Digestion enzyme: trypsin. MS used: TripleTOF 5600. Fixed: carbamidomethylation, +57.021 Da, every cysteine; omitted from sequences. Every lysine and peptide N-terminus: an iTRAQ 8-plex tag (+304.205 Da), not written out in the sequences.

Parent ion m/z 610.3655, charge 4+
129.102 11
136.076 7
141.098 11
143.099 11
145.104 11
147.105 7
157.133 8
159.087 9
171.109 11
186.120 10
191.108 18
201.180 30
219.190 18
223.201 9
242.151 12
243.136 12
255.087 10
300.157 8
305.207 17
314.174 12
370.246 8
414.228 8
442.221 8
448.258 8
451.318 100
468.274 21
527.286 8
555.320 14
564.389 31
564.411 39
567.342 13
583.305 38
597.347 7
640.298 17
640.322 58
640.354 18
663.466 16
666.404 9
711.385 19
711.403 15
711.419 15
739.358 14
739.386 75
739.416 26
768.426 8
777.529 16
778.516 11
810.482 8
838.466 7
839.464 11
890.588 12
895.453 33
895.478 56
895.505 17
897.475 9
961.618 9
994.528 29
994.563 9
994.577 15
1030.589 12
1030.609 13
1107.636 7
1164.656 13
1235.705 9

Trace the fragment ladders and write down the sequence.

The precursor ion at m/z 610.3655 carries charge 4+, so its neutral mass is 2437.433 Da.

y ladder, read from the C-terminal end, beginning with water plus a proton (19.018):
y1 451.318: +432.300 = K(+304.21)
y2 564.411: +113.093 = L/I
y3 663.466: +99.055 = V
y4 777.529: +114.063 = N
Step from the last y ion to MH+: 1660.91 = unidentified residues

b series, N-terminal end first, starting from the mass of a proton (1.007):
b1 468.274: +467.267 = Y with the terminal +304.21
b2 583.305: +115.031 = D
b3 640.322: +57.017 = G
b4 739.386: +99.064 = V
b5 838.466: +99.080 = V
b6 895.478: +57.012 = G
b7 994.563: +99.085 = V
b8 1107.636: +113.073 = L/I
b9 1164.656: +57.020 = G
b10 1235.705: +71.049 = A

Between the cleavages of b 1235.705 and y 777.529, by the precursor mass: 426.21 = unidentified residues

That gives YDGVVGVLGA<gap 426.21>NVLK; these steps do not settle the rest. L is written for L/I.

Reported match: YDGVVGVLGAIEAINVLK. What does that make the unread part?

426.21 Da is IEAI, whose residues add up to 426.248.
The peptide's calculated mass is 2437.441 Da.

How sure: firm
Assigned peaks:
- 136.076: imm. Y
- 242.151: internal LGA
- 243.136: internal IE
- 451.318: y1
- 468.274: b1
- 564.411: y2
- 583.305: b2
- 640.322: b3
- 663.466: y3
- 666.404: y10^2
- 739.386: b4
- 777.529: y4
- 838.466: b5
- 890.588: y5
- 895.478: b6
- 961.618: y6
- 994.563: b7
- 1107.636: b8
- 1164.656: b9
- 1235.705: b10